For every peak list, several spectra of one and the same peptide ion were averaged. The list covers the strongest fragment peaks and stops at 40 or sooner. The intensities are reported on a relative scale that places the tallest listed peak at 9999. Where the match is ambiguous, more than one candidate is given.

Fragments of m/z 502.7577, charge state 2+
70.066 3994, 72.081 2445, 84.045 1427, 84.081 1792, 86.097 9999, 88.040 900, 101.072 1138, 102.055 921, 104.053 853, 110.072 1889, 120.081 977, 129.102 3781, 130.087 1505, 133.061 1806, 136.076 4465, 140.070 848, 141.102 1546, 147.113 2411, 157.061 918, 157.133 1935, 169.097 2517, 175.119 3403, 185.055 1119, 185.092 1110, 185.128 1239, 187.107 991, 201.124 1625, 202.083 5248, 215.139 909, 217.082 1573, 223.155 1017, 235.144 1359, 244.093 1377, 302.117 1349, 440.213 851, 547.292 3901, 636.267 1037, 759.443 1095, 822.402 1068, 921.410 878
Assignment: QTDIPCTVK
Confidence in the match: fairly confident
Other contenders: none close
Formula: C42H73N11O15S; Intensity explained: 45%; From protein: tRNA-specific 2-thiouridylase MnmA (mnmA, P25745); Protein positions: 314-322; Residues the ladder does not order: Q1-I4, P5-V8
Matched peaks: 147.113 = y1, 547.292 = y5, 129.102 = y1-H2O, 130.087 = y1-NH3, 440.213 = b4-H2O, 101.072 = a1, 302.117 = int PCT, 70.066 = imm P, 72.081 = imm V, 84.045 = imm Q-NH3, 84.081 = imm K-NH3, 86.097 = imm L/I, 88.040 = imm D

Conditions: Source organism: Escherichia coli. Tandem mass spectra were obtained by HCD.